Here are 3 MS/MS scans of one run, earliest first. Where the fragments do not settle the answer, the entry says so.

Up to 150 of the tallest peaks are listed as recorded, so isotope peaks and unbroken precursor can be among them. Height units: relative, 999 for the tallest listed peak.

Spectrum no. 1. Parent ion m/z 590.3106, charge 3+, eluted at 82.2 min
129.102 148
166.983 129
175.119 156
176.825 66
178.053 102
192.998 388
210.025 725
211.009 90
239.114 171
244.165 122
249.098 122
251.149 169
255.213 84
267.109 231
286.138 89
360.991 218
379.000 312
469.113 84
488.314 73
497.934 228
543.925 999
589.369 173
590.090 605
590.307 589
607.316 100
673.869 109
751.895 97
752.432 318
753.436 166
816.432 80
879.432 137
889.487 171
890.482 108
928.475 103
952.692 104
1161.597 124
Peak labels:
  175.119 y1
  488.314 y4
  752.432 y6
  889.487 y7
  1161.597 y10
  267.109 b2
  607.316 b6
  879.432 b9
  249.098 b2-18
  239.114 a2
  286.138 int(EGV)
  753.436 y6 isotope
ID: HEGVALNSAHYTSILR at M+1, strong, 90%
PTMs: none | Backbone bonds with an ion: 6 of 15 | Order not shown by the fragments: H1-E2, G3-L6, N7-A9, Y11-T12, S13-L15

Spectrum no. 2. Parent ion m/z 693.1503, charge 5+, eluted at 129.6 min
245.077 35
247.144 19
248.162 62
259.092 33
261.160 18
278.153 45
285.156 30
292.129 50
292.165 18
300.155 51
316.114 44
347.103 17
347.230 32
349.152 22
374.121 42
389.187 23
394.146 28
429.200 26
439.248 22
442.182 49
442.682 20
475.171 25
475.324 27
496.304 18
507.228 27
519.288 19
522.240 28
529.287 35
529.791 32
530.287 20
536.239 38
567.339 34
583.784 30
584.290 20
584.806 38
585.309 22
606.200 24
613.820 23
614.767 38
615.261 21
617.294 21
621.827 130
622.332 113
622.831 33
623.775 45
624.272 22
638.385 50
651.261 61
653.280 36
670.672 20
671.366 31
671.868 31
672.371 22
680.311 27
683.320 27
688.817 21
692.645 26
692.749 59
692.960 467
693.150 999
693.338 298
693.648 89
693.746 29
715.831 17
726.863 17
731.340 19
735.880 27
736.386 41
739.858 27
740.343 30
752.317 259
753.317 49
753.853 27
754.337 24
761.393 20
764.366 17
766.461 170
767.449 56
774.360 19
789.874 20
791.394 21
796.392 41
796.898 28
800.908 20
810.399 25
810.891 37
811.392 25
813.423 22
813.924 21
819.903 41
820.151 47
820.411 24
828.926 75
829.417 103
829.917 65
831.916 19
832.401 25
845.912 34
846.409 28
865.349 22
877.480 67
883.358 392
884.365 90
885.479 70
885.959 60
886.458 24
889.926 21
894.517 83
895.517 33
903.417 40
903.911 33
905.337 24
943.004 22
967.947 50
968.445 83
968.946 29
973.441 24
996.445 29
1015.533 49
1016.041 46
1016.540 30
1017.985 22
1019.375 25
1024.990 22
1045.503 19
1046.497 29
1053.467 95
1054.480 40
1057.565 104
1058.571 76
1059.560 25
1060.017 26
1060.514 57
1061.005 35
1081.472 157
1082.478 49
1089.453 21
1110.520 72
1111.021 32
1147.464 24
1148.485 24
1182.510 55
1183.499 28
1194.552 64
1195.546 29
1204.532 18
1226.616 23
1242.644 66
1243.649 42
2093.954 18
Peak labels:
  496.304 y4
  567.339 y5
  796.392 b15^2
  831.916 b16^2
  1045.503 b20^2
  796.898 b15^2 isotope
ID: DKPRNVAVTFYGDGAANQGQVFEAMNIAAIHR at M+1, very weak, 30%

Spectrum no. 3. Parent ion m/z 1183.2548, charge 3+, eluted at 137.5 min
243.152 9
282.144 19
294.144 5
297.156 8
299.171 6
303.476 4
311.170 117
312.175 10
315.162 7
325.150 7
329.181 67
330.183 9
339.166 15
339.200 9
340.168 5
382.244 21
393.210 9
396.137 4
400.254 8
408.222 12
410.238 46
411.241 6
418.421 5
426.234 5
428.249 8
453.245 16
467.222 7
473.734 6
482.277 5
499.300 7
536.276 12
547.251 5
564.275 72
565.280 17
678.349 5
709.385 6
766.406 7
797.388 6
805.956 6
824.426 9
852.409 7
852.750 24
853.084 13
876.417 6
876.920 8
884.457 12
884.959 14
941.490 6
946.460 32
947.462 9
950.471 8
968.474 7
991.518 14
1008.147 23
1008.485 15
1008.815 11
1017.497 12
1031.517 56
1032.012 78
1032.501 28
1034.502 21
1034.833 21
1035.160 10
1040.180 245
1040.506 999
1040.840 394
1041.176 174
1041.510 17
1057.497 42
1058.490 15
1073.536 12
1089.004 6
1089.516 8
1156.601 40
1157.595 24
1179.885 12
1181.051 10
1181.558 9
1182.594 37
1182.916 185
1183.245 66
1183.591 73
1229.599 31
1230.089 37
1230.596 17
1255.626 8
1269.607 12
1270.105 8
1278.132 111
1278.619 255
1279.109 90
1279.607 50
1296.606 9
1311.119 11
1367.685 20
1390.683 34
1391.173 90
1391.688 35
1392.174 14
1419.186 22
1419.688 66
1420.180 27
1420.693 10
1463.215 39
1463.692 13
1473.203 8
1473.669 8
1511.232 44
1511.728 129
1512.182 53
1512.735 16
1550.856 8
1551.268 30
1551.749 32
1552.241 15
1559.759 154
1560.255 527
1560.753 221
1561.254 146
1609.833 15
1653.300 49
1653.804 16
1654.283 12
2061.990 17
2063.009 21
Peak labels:
  499.300 y5
  1367.685 y12
  884.457 y15^2
  2061.990 y17
  1031.517 y17^2
  1181.051 y20^2
  1229.599 y21^2
  1278.132 y22^2
  1390.683 y24^2
  1419.186 y25^2
  1511.232 y27^2
  1559.759 y28^2
  329.181 b3
  428.249 b4
  709.385 b7
  766.406 b8
  991.518 b10
  482.277 y5-17
  1269.607 y22-17^2
  1551.268 y28-17^2
  311.170 b3-18
  410.238 b4-18
  400.254 a4
  1182.594 prec^3
  282.144 int(PPS)
  297.156 int(APAG)
  339.166 int(PPSG)
  467.222 int(PSGPQ)
  564.275 int(PPSGPQ)
  312.175 b3-18 isotope
  330.183 b3 isotope
  340.168 int(PPSG) isotope
  411.241 b4-18 isotope
  565.280 int(PPSGPQ) isotope
  884.959 y15^2 isotope
  1032.012 y17^2 isotope
  1181.558 y20^2 isotope
  1270.105 y22-17^2 isotope
  1391.173 y24^2 isotope
  1419.688 y25^2 isotope
  1420.180 y25^2 2nd isotope
  1420.693 y25^2 3rd isotope
  1511.728 y27^2 isotope
  1560.255 y28^2 isotope
  1560.753 y28^2 2nd isotope
  1561.254 y28^2 3rd isotope
  2063.009 y17 isotope
ID: LQSVPPSGPQPPPSDYMPFRPFYGWFAPAGVR at M+2, moderate, 70%; alternatively LQSVPPSGPQ[Deamidated]PPPSDYMPFRPFYGWFAPAGVR at M+1, very weak, 20%
Deamidation and a 13C precursor both add about 1 Da.

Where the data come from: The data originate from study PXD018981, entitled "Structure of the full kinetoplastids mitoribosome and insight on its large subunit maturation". Species listed for the study: Leishmania tarentolae and Trypanosoma cruzi cruzi. Cryo-EM study of mitoribosomes purified from the kinetoplastid parasites Leishmania tarentolae and Trypanosoma cruzi. Proteomics of the purified mitoribosome samples identifies their protein composition. The two species are analysed separately, without a treatment comparison. Protein cleavage by trypsin. The data come from Q Exactive.